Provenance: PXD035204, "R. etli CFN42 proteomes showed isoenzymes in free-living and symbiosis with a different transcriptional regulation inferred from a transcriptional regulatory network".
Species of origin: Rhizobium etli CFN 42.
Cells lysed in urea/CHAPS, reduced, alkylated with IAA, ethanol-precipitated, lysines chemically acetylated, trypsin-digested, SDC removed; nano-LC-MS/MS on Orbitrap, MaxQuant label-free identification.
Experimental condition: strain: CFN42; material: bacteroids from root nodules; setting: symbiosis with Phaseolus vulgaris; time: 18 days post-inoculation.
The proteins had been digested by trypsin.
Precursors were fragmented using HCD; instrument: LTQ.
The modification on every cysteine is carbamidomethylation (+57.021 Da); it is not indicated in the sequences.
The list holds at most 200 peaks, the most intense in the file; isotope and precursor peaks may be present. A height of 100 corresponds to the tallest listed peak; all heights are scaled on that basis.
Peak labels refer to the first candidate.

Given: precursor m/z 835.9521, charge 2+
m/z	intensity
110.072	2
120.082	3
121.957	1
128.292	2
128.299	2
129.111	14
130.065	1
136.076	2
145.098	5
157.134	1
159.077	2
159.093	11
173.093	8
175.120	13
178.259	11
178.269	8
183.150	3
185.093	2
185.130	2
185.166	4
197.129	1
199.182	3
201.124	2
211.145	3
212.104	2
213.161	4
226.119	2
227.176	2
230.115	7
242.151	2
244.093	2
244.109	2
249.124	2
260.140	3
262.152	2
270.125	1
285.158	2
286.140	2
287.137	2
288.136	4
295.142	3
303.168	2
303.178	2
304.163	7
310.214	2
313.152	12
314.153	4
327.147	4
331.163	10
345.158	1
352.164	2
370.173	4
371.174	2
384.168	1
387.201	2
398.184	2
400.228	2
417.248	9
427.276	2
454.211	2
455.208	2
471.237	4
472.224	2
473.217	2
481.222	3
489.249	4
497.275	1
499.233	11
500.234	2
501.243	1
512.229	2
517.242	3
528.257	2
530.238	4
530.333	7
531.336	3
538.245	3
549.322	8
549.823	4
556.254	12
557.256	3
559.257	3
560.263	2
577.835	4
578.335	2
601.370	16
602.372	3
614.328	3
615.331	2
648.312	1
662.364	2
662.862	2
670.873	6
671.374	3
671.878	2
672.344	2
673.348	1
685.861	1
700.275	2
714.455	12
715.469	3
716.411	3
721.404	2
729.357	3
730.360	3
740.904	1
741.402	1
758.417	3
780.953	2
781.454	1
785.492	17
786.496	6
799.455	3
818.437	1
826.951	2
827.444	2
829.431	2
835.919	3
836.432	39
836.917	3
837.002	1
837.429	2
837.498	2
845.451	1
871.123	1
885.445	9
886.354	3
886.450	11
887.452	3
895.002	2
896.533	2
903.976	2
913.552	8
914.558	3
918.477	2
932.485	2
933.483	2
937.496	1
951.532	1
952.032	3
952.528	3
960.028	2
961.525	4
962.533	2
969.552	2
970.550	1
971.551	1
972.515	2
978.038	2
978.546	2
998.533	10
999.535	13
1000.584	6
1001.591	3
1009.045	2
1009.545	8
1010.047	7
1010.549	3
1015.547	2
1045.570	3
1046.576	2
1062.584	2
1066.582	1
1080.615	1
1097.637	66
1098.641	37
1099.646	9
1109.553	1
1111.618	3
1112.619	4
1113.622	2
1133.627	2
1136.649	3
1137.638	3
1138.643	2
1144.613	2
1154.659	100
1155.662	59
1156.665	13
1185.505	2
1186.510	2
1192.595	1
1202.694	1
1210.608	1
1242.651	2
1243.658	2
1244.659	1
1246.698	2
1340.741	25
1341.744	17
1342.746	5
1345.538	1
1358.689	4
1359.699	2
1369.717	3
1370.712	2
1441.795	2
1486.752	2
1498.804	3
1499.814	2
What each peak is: [(175.120, "y1 +R"), (304.163, "y2 +E"), (417.248, "y3 +I"), (530.333, "y4 +L"), (601.370, "y5 +A"), (714.455, "y6 +I"), (785.492, "y7 +A"), (913.552, "y8 +Q"), (1000.584, "y9 +S"), (1097.637, "y10 +P"), (549.322, "y10++"), (1154.659, "y11 +G"), (577.835, "y11++"), (1340.741, "y12 +W"), (670.873, "y12++"), (1441.795, "y13 +T"), (721.404, "y13++"), (1498.804, "y14 +G"), (173.093, "b2 +TA"), (230.115, "b3 +G"), (331.163, "b4 +T"), (517.242, "b5 +W"), (287.137, "y2-NH3"), (896.533, "y8-NH3"), (1080.615, "y10-NH3"), (1136.649, "y11-H2O"), (1137.638, "y11-NH3"), (662.364, "y12-NH3++"), (740.904, "y14-H2O++"), (212.104, "b3-H2O"), (313.152, "b4-H2O"), (499.233, "b5-H2O"), (556.254, "b6-H2O"), (145.098, "a2"), (303.168, "a4"), (489.249, "a5"), (826.951, "p-H2O++"), (157.134, "internal AI-CO"), (159.077, "internal GT"), (185.093, "internal PS"), (185.130, "internal AI"), (199.182, "internal LI-CO"), (227.176, "internal LI"), (244.109, "internal WG"), (260.140, "internal TW-CO"), (270.125, "internal TW-H2O"), (288.136, "internal TW"), (327.147, "internal GTW-H2O"), (345.158, "internal GTW"), (370.173, "internal GPSQ"), (497.275, "internal PSQAI"), (159.093, "imm W"), (314.153, "b4-H2O M+1"), (371.174, "internal GPSQ M+1"), (500.234, "b5-H2O M+1"), (501.243, "b5-H2O M+2"), (531.336, "y4 M+1"), (549.823, "y10++ M+1"), (557.256, "b6-H2O M+1"), (578.335, "y11++ M+1"), (602.372, "y5 M+1"), (662.862, "y12-NH3++ M+1"), (671.374, "y12++ M+1"), (671.878, "y12++ M+2"), (741.402, "y14-H2O++ M+1"), (786.496, "y7 M+1"), (914.558, "y8 M+1"), (1001.591, "y9 M+1"), (1098.641, "y10 M+1"), (1099.646, "y10 M+2"), (1138.643, "y11-NH3 M+1"), (1155.662, "y11 M+1"), (1156.665, "y11 M+2"), (1341.744, "y12 M+1"), (1342.746, "y12 M+2"), (1499.814, "y14 M+1")]
Ranking:
* TAGTWGPSQAIALIER, confident
Mods: none
Theoretical neutral mass: 1669.8788 Da
Precursor mass error: +6.5 ppm
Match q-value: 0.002
Measured neutral mass: 1669.890 Da
Order not shown by the fragments: T1-A2